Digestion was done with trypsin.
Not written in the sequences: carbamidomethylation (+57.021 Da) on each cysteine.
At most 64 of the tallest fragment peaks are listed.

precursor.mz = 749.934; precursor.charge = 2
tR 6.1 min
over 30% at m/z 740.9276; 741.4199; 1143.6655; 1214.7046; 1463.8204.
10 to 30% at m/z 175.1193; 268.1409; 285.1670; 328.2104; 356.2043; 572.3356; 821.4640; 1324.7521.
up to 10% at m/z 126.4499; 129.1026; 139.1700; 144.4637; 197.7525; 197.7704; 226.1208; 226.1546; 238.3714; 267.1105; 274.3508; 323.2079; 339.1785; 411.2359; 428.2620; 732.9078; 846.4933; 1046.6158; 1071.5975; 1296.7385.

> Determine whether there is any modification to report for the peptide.
Negative.

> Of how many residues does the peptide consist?
It contains 14 residues.

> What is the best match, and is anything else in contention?
QRAPPKPAPQPGVR
Probability correct: 0.99

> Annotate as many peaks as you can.
175.1193 is y1; 226.1208 is internal-PQ; 226.1546 is internal-PK; 268.1409 is b2-NH3; 285.1670 is b2; 323.2079 is internal-PPK; 328.2104 is a3; 339.1785 is b3-NH3; 356.2043 is b3; 411.2359 is y8++; 428.2620 is y4; 572.3356 is y11++; 740.9276 is prec-H2O++; 741.4199 is prec-NH3++; 821.4640 is y8; 846.4933 is b8; 1046.6158 is y10; 1071.5975 is b10; 1143.6655 is y11; 1214.7046 is y12; 1324.7521 is b13

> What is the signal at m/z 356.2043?
m/z 356.2043 is assigned as b3, that is, the first 3 residues (QRA), charge 1+.

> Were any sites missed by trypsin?
After R2; 1 in total.

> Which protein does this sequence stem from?
Phosphoacetylglucosamine mutase (SMACR_05188, A0A8S8ZSI7), residues 269 to 282.